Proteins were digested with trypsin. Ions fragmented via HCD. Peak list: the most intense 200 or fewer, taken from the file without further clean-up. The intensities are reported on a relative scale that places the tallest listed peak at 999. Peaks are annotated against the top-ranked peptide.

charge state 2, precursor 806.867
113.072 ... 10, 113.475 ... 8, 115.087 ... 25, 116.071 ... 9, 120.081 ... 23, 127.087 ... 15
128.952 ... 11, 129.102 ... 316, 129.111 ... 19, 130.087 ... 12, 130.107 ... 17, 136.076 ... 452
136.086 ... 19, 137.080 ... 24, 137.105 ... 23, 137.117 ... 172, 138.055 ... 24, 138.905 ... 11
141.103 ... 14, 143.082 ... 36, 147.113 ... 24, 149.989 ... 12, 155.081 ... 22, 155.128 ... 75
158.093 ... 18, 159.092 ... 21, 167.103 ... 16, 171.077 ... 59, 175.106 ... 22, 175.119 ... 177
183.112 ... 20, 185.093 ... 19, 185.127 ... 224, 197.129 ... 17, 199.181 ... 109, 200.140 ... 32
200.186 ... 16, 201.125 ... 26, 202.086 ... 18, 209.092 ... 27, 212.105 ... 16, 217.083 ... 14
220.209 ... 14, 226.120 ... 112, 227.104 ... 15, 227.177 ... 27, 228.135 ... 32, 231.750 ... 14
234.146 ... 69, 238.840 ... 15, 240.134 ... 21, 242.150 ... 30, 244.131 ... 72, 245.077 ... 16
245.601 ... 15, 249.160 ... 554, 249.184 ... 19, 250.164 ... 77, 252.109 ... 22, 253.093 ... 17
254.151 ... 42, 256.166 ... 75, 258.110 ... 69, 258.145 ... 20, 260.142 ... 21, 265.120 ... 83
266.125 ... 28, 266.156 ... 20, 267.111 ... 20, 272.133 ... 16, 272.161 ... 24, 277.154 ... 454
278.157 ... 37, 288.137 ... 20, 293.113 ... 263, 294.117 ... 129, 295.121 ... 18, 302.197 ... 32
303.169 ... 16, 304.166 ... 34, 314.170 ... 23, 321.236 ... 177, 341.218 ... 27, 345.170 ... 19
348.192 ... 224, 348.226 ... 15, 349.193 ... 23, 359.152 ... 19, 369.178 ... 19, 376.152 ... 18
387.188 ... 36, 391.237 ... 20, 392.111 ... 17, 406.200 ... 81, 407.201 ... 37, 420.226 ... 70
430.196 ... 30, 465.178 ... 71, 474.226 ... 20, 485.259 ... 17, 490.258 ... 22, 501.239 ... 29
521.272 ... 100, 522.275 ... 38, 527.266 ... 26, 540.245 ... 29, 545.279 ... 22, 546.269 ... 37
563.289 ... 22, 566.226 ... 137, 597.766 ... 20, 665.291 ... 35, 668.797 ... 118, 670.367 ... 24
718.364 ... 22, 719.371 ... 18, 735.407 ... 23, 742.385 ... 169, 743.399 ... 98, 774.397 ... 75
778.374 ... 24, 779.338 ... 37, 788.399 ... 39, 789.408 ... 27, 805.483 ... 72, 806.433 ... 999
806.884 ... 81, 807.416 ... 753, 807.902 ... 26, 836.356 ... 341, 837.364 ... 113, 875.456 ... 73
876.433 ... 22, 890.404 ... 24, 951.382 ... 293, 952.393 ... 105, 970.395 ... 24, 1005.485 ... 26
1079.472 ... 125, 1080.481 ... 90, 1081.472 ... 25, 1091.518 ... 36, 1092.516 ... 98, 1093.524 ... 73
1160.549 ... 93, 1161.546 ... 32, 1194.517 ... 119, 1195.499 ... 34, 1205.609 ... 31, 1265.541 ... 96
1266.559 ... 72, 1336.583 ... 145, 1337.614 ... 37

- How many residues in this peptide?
  Residues: 14.

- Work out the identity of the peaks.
  175.119 -> y1 +R | 304.166 -> y2 +E | 779.338 -> y6 | 836.356 -> y7 +G | 951.382 -> y8 +D | 1079.472 -> y9 +K | 540.245 -> y9 2+ | 1194.517 -> y10 +D | 597.766 -> y10 2+ | 1265.541 -> y11 +A | 1336.583 -> y12 +A | 668.797 -> y12 2+ | 277.154 -> b2 +YL | 348.192 -> b3 +A | 158.093 -> y1-NH3 | 249.160 -> a2 | 115.087 -> int. AA-CO | 143.082 -> int. AA | 183.112 -> int. VT-H2O | 185.127 -> int. LA | 201.125 -> int. VT | 244.131 -> int. DK | 256.166 -> int. LAA | 258.110 -> int. AAD | 430.196 -> int. ADKD | 136.076 -> imm Y | 137.080 -> imm Y isotope | 250.164 -> a2 isotope | 278.157 -> b2 isotope | 349.193 -> b3 isotope | 837.364 -> y7 isotope | 952.393 -> y8 isotope | 1080.481 -> y9 isotope

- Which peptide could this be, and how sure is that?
  YLAADKDGN(+0.98)VTC(+57.02)ER (99%)

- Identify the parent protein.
  Fascin (FSCN1, Q16658), residues 69 to 82.